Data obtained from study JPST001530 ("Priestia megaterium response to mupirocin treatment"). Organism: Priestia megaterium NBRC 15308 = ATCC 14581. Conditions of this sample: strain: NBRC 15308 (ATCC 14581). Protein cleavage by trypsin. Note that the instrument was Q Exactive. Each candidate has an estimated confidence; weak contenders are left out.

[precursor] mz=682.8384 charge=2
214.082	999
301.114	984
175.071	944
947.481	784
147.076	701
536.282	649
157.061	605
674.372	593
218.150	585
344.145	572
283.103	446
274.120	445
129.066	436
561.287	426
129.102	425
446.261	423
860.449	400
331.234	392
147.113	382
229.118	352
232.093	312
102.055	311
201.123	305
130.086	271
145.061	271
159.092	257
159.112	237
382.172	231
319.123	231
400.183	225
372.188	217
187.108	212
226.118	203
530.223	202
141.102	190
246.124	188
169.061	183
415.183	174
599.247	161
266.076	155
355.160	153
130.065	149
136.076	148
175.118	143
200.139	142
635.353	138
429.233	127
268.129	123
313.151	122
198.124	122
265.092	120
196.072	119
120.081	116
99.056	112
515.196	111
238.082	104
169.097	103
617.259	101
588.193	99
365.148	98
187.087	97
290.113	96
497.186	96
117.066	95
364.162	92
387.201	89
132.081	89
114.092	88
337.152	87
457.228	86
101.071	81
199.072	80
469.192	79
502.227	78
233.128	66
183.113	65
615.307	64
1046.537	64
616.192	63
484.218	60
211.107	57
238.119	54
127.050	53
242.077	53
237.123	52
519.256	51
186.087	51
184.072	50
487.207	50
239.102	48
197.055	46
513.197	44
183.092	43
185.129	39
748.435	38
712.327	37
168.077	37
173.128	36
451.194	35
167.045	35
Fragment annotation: 117.066 = SG-CO internal, 127.050 = SG-H2O internal, 129.102 = y(1)-H2O, 130.086 = y(1)-NH3, 145.061 = SG internal, 147.076 = a(2), 147.113 = y(1), 157.061 = b(2)-H2O, 159.092 = imm(W), 159.112 = SV-CO internal, 169.097 = SV-H2O internal, 175.071 = b(2), 185.129 = IA internal, 187.108 = SV internal, 200.139 = y(2)-H2O, 201.123 = y(2)-NH3, 214.082 = b(3)-H2O, 218.150 = y(2), 229.118 = LD internal, 232.093 = b(3), 246.124 = SW-CO internal, 274.120 = SW internal, 301.114 = b(4)-H2O, 319.123 = b(4), 331.234 = y(3), 344.145 = LDD internal, 387.201 = SWL internal, 400.183 = b(5)-H2O, 415.183 = DDIA internal, 429.233 = y(4)-NH3, 446.261 = y(4), 457.228 = LDDI internal, 502.227 = SWLD internal, 530.223 = WLDD internal, 561.287 = y(5), 674.372 = y(6), 860.449 = y(7), 947.481 = y(8)
Leading candidate: SSGSVSWLDDIAK
ID confidence: almost certain, 99%
Also possible: n/a
Modified residues: none
Elemental formula: C59H93N15O22
Backbone bonds with an ion: 11 of 12
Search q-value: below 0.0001
Measured neutral mass: 1363.662 Da